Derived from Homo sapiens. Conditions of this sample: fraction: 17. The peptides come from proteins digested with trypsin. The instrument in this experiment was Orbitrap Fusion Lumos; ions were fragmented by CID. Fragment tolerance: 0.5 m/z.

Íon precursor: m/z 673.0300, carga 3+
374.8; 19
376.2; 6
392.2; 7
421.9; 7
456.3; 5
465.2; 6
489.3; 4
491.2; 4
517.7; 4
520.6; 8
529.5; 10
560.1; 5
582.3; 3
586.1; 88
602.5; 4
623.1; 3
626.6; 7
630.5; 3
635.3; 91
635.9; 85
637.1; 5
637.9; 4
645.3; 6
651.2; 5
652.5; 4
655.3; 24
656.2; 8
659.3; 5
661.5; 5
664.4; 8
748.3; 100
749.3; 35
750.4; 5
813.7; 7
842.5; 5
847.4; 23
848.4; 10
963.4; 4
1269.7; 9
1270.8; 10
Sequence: [TMT6plex]-EVLSALSQLVPC[Carbamidomethyl]VGC[Carbamidomethyl]R, 0.90
PTMs: a TMT 6/10/11-plex tag on the N-terminus, carbamidomethylation on C12 and carbamidomethylation on C15 | Calculated monoisotopic mass: 2016.0699 Da | Mass error: -0.9 ppm | Share of listed intensity explained: 63% | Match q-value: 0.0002 | Protein match: Gametogenetin-binding protein 2 (GGNBP2, Q9H3C7) | Location: 78-93 | Species: Homo sapiens | Order not fixed by the main ion series: E1-L6, S7-Q8, G14-R16
Assignments: y3 at 392.2; y4 at 491.2; y5 at 651.2; y6 at 748.3; y6(2+) at 374.8; y7 at 847.4; b6 at 842.5; b8(2+) at 529.5; b9(2+) at 586.1; b10 at 1269.7; b10(2+) at 635.3; b13(2+) at 813.7; y6+i at 749.3; y7+i at 848.4